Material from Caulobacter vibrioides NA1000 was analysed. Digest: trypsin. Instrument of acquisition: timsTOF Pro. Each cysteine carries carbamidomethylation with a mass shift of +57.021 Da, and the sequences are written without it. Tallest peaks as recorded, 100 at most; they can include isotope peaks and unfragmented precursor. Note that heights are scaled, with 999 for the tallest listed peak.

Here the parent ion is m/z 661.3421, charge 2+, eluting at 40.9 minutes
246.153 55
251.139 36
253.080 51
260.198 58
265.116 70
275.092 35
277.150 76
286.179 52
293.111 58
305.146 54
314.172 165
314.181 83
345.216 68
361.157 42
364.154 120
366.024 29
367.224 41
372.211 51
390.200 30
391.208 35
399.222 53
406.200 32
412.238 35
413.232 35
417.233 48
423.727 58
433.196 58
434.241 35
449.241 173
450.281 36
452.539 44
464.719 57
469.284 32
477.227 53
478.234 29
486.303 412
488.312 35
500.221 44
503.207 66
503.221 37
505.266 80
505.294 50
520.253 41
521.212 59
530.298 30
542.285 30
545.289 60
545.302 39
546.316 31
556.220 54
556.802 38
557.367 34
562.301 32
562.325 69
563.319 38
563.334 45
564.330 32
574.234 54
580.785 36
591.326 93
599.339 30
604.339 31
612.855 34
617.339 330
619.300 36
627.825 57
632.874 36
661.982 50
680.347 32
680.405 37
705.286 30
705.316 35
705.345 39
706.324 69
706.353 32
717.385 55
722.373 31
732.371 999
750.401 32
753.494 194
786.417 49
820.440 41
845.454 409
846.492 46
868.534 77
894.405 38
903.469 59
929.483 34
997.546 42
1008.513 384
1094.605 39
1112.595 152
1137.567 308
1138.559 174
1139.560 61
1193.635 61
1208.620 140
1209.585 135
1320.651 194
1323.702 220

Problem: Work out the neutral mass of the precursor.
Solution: 1320.670 Da, found by subtracting 1.00728 from the m/z and multiplying the difference by 2.

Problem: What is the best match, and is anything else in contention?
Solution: IAEYLDMPLTR [confident, 99%]

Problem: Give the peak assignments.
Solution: 486.303 [y4]; 617.339 [y5]; 732.371 [y6]; 845.454 [y7]; 1008.513 [y8]; 1137.567 [y9]; 1208.620 [y10]; 314.172 [b3]; 477.227 [b4]; 705.345 [b6]; 469.284 [y4-NH3]; 599.339 [y5-H2O]; 286.179 [a3]; 449.241 [a4]; 265.116 [int(EY-CO)]; 293.111 [int(EY)]; 406.200 [int(EYL)]; 478.234 [b4 iso1]; 706.353 [b6 iso1]